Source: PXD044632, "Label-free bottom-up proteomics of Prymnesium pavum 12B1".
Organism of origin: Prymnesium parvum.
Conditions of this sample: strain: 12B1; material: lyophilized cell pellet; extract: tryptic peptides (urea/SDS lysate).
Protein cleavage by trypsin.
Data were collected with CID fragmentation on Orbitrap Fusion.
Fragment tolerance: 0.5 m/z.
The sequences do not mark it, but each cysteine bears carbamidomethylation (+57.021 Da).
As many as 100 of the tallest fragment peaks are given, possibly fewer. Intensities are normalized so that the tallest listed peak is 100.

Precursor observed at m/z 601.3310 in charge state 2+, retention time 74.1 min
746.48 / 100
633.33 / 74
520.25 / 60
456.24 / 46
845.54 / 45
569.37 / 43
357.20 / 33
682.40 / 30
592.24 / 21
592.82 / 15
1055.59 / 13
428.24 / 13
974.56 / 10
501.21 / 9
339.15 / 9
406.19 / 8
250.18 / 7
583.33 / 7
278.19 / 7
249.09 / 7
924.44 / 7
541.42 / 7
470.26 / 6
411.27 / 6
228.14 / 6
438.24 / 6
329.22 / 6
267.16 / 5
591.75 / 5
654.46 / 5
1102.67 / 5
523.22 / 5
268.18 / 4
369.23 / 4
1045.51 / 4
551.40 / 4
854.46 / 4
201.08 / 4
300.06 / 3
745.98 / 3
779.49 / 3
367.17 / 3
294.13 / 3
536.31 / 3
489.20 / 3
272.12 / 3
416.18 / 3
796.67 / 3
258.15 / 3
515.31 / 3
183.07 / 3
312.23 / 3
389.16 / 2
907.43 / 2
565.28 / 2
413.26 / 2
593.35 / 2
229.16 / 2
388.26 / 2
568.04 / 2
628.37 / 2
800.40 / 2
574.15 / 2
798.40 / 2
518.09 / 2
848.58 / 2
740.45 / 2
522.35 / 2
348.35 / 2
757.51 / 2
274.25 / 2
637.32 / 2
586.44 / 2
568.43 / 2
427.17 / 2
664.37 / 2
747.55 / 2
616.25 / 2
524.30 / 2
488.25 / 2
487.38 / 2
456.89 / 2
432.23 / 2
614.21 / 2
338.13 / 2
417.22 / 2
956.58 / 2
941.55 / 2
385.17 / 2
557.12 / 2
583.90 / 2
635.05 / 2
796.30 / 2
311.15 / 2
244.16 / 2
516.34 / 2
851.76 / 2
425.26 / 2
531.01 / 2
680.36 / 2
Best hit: VGAEVIINQMK 99%
Modifications: none; Formula: C52H92N14O16S; Monoisotopic mass: 1200.6536 Da; Error: -5.2 ppm; Matched intensity: 73%; Backbone bonds with an ion: 10 of 10; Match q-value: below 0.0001; Protein: Cilia- and flagella-associated protein 45 (AB1Y20_011796, A0AB34IJ60); Position in protein: 205-215; Precursor neutral mass: 1200.647 Da; Order taken from the database: none
Annotated peaks:
* 228.14 = b(3)
* 278.19 = y(2)
* 329.22 = a(4)
* 339.15 = b(4)-18
* 357.20 = b(4)
* 388.26 = y(3)-18
* 389.16 = y(3)-17
* 406.19 = y(3)
* 428.24 = a(5)
* 438.24 = b(5)-18
* 456.24 = b(5)
* 520.25 = y(4)
* 551.40 = b(6)-18
* 569.37 = b(6)
* 592.24 = p-18^2
* 633.33 = y(5)
* 654.46 = a(7)
* 682.40 = b(7)
* 746.48 = y(6)
* 747.55 = y(6) M+1
* 779.49 = b(8)-17
* 845.54 = y(7)
* 907.43 = b(9)-17
* 924.44 = b(9)
* 974.56 = y(8)
* 1045.51 = y(9)
* 1055.59 = b(10)
* 1102.67 = y(10)